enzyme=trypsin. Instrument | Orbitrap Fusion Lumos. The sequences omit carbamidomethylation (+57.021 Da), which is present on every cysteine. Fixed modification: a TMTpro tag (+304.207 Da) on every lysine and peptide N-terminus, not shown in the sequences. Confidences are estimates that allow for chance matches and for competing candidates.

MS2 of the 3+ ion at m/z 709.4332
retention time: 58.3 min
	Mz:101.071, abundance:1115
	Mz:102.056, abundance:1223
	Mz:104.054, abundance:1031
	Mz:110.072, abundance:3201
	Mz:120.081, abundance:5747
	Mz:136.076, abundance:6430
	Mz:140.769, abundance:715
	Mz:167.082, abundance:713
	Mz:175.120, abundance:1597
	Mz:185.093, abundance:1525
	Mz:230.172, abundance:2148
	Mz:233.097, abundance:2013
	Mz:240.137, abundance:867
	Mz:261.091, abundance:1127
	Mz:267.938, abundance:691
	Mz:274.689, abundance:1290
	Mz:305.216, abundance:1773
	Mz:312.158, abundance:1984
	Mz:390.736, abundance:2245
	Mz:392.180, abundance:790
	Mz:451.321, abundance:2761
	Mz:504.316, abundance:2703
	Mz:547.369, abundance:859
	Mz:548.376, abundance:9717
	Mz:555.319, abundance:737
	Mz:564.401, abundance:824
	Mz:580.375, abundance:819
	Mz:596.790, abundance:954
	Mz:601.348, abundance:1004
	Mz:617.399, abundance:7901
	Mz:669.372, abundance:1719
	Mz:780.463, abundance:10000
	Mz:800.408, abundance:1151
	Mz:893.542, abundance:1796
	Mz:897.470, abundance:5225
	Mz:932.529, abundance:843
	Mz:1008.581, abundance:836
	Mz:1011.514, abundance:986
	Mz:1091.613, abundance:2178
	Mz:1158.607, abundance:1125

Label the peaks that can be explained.
- y1+ +K, 451.321
- y2+ +P, 548.376
- y2++, 274.689
- b2+ +AQ, 504.316
- b3+ +L, 617.399
- b4+ +Y, 780.463
- b5+ +I, 893.542
- b6+ +D, 1008.581
- b7-H2O+, 1091.613
- immonium Q, 101.071
- immonium Y, 136.076
- whole tag, 305.216

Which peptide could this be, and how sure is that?
  AQLYIDTVIGSLPK (almost certain)

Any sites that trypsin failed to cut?
None present.

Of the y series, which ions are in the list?
y1 and y2.